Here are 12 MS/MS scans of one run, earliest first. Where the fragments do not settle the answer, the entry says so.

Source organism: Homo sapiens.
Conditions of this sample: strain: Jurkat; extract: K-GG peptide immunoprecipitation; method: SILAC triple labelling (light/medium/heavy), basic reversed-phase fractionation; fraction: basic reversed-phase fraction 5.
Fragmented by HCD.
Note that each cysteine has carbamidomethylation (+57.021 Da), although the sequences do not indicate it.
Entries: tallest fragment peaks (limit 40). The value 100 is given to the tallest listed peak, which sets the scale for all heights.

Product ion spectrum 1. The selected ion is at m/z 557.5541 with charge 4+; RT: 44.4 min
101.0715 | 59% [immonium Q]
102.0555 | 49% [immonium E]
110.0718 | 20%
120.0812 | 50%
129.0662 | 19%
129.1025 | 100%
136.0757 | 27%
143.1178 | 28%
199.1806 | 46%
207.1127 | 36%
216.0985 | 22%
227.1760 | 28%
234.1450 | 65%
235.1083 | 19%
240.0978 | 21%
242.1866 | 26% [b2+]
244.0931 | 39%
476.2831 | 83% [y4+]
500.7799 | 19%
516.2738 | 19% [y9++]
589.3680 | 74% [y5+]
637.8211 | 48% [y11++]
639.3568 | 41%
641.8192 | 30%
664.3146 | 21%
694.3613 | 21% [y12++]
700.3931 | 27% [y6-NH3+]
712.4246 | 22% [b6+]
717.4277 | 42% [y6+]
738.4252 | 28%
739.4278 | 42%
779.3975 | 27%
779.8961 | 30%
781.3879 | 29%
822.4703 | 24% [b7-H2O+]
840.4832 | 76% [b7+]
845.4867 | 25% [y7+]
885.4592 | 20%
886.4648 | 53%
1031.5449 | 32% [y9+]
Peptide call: IKVLEEQINEGEQQLKSKN (confident, 99%)
Matched intensity: 42%
Observed mass: 2226.187 Da

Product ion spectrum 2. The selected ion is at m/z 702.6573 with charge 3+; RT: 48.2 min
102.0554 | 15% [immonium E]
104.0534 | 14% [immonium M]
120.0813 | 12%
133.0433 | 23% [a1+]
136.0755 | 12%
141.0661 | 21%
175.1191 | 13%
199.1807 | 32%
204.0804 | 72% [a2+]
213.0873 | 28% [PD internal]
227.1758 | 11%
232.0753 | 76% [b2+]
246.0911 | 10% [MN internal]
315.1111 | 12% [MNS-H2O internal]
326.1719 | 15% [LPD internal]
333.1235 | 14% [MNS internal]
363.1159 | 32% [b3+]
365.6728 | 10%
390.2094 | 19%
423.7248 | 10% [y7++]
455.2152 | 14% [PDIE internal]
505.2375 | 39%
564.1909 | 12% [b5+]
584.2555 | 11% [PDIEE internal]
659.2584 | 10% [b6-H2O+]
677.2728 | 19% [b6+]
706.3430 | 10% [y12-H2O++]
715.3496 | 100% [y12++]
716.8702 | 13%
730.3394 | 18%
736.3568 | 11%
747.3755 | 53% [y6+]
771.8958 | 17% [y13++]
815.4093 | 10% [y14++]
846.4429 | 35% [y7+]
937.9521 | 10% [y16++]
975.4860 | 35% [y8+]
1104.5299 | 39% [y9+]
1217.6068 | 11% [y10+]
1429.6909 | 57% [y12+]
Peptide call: CAMNSLPDIEEVKDQSRN (confident, 99%)
Matched intensity: 78%
Observed mass: 2104.950 Da

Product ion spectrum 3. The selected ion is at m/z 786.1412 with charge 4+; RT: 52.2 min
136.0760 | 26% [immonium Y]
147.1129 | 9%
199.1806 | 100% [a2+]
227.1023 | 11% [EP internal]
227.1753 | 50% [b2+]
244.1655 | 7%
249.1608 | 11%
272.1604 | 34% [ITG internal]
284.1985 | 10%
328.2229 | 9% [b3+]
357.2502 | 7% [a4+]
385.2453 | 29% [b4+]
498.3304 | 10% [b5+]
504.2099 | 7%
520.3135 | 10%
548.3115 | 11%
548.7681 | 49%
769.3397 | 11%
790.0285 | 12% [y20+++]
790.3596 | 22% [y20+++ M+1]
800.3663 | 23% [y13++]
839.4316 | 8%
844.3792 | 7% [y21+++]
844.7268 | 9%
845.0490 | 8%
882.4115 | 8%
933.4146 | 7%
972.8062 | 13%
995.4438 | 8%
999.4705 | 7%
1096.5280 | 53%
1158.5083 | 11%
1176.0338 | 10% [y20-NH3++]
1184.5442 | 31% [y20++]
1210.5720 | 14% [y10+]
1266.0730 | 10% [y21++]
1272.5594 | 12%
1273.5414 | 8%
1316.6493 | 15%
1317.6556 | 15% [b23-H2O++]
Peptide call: LITGIIYPQNKDGEPEYN(deam)PCGKYMVKL (probable, 85%)
Matched intensity: 59%
Observed mass: 3140.536 Da

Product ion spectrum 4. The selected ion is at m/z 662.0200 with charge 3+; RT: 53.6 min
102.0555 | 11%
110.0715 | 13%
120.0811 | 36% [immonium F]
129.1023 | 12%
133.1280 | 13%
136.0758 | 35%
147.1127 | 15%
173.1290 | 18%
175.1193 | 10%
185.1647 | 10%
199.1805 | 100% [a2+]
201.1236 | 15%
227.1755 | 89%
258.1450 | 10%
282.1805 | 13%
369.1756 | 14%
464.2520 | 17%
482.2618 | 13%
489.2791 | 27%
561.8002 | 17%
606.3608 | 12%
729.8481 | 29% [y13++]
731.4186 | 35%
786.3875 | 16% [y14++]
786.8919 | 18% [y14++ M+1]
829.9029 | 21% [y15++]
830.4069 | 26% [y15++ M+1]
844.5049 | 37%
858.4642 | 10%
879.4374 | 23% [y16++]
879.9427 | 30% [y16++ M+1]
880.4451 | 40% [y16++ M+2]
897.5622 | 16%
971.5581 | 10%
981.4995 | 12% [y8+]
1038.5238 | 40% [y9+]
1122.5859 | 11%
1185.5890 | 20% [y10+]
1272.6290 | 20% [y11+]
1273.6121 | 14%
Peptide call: ILVSIGESFGTSEKFQ(deam)KI (probable, 90%)
Matched intensity: 46%
Observed mass: 1983.038 Da

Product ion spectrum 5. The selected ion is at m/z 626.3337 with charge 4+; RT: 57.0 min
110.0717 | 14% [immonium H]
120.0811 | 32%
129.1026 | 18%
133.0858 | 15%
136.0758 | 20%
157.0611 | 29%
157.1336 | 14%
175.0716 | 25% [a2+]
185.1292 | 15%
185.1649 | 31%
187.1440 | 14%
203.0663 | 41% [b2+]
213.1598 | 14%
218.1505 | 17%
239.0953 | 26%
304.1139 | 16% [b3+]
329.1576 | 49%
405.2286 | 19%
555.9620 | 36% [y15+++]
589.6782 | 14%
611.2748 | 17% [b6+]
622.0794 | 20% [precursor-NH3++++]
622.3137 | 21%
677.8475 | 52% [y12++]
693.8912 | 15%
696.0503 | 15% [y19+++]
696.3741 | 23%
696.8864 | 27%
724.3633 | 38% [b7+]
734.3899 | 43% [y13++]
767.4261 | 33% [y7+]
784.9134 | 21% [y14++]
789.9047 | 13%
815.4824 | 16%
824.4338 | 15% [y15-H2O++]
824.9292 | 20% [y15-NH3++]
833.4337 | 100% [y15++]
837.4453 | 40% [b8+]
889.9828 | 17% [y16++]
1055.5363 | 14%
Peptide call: SDTLGHILPTLGKDWTHQ(deam)GIAKL (probable, 90%)
Matched intensity: 55%
Observed mass: 2501.306 Da

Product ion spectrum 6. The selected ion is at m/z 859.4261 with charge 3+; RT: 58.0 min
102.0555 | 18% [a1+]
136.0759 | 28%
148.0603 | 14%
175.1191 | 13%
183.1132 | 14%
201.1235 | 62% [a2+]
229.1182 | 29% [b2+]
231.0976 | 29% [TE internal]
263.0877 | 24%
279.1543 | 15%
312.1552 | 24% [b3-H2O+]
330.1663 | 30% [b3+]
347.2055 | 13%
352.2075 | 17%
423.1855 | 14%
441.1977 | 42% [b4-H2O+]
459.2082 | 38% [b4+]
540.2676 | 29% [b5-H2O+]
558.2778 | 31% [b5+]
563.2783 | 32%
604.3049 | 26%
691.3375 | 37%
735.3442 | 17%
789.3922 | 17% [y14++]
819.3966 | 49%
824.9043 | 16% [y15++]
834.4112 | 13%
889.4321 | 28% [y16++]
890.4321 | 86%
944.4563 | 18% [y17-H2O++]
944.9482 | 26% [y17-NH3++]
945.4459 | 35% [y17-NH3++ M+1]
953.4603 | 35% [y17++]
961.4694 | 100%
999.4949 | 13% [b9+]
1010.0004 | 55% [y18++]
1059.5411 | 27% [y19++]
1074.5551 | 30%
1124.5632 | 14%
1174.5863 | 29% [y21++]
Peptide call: EVTEVLQEATCKIAAQ(deam)QSETARL (possible, 50%); or EVTEVLQEATCKIAAQQ(deam)SETARL (unlikely, 35%)
The site of the modification is ambiguous.
Observed mass: 2575.256 Da

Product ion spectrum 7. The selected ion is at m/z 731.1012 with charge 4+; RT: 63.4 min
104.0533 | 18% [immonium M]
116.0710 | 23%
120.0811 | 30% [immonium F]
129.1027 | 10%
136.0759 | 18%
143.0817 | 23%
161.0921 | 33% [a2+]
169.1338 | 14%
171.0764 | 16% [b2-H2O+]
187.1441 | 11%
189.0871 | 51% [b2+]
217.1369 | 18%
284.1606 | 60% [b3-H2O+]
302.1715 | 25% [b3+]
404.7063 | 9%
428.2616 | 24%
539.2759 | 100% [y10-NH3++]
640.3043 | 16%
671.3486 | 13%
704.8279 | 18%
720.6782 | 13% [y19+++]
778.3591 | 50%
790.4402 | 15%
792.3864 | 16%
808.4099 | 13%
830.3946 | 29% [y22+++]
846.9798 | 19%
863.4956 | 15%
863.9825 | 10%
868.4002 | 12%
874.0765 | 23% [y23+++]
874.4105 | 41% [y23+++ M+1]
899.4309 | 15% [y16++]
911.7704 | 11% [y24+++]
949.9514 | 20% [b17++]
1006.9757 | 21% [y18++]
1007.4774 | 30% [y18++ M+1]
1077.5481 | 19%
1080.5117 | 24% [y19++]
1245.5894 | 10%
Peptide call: STLMDTLFNTKFESDPATHN(deam)EPGVRL (probable, 85%); or STLMDTLFN(deam)TKFESDPATHNEPGVRL (unlikely, 5%)
The site of the modification is ambiguous.
Matched intensity: 60%
Observed mass: 2920.376 Da

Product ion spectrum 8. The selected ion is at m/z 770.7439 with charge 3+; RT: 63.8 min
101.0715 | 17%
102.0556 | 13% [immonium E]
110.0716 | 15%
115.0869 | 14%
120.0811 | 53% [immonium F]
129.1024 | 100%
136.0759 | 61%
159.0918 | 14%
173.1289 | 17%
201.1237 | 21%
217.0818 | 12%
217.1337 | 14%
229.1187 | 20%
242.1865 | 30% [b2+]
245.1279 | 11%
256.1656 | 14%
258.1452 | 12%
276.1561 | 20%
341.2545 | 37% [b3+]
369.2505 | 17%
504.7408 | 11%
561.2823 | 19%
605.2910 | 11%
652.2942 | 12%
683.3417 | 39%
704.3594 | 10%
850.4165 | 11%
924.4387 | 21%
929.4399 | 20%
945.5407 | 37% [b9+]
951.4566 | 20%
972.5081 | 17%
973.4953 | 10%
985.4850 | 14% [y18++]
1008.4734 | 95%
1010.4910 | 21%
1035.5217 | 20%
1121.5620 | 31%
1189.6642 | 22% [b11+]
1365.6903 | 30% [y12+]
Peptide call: LKVLGTAFDPFLGGKN(deam)FDEKL (possible, 60%)
Observed mass: 2309.210 Da

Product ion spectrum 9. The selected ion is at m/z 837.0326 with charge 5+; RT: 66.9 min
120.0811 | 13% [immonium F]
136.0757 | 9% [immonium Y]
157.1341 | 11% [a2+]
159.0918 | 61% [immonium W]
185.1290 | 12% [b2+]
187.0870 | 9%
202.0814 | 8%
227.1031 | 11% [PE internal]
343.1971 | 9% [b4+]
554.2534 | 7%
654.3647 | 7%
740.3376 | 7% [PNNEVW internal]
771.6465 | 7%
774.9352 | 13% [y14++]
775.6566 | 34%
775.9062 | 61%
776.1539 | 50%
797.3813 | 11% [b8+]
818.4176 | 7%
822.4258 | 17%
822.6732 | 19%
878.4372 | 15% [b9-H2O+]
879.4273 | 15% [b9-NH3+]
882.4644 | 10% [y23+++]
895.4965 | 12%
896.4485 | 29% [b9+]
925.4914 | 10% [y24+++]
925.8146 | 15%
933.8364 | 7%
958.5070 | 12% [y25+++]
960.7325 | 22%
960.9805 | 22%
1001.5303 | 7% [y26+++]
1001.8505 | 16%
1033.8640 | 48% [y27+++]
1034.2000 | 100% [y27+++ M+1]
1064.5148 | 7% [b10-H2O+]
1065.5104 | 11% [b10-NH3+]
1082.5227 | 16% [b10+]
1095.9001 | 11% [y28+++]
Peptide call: ALGTPNNEVWPEVESLQDYKNTFPKWKPGSLASHVKN (probable, 90%)
Matched intensity: 58%
Observed mass: 4180.127 Da

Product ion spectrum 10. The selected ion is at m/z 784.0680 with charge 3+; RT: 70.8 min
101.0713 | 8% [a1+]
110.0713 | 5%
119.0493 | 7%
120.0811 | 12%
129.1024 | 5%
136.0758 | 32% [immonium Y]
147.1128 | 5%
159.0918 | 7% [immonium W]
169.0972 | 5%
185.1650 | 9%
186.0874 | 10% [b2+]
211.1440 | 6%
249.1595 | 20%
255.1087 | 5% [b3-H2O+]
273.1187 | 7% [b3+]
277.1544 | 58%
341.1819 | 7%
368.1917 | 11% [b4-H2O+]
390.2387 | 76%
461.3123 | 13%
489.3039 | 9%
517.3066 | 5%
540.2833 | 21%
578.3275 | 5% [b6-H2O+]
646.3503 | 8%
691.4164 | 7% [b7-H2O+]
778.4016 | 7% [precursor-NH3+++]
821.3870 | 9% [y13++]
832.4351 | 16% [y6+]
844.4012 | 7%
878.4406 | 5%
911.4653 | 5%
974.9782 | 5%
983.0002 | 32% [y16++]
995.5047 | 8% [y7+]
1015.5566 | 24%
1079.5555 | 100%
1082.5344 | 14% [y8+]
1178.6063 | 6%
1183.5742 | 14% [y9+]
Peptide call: QGSLPLLGQCLTSYWEQ(deam)KKL (probable, 90%)
Matched intensity: 31%
Observed mass: 2349.182 Da

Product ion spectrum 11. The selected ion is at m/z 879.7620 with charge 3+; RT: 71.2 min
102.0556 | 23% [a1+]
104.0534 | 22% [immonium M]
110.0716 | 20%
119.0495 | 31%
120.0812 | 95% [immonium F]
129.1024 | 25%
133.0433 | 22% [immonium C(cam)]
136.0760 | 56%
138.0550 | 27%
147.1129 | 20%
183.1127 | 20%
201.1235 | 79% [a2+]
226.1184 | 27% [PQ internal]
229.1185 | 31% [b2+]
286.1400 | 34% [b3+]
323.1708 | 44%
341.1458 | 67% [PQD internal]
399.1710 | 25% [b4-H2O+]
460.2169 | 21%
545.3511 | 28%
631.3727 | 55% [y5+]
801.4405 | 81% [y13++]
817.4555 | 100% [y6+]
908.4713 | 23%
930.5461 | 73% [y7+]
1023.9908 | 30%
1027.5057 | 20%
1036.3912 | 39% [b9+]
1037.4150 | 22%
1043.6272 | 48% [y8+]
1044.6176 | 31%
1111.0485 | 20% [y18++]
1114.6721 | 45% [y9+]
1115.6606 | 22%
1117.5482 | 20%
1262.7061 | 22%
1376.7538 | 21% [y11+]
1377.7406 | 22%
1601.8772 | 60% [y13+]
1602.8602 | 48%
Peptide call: EVGMCTQTEPQDFALLWKIEKN (probable, 90%)
Matched intensity: 64%
Observed mass: 2636.264 Da

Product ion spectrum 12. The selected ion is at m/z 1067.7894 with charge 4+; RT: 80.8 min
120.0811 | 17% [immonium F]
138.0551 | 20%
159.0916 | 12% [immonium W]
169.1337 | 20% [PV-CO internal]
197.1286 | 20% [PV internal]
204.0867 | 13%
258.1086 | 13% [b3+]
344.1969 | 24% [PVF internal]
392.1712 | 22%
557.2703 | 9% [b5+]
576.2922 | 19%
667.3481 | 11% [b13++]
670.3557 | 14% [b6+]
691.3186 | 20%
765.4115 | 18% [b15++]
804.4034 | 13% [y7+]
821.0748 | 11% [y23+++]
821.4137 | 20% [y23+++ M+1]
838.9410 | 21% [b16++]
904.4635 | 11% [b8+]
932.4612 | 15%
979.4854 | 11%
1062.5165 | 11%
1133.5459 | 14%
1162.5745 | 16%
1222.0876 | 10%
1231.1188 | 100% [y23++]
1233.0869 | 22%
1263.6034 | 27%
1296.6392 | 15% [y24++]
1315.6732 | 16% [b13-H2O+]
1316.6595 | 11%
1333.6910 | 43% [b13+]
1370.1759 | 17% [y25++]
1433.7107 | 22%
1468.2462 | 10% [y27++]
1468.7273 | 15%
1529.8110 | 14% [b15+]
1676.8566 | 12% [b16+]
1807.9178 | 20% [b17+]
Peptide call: AGELWLPHGTVATPVFMPVGTQ(deam)ATMKGITTEQLDALGCRI (possible, 50%); or AGELWLPHGTVATPVFMPVGTQATMKGITTEQ(deam)LDALGCRI (possible, 40%)
The site of the modification is ambiguous.
Observed mass: 4267.128 Da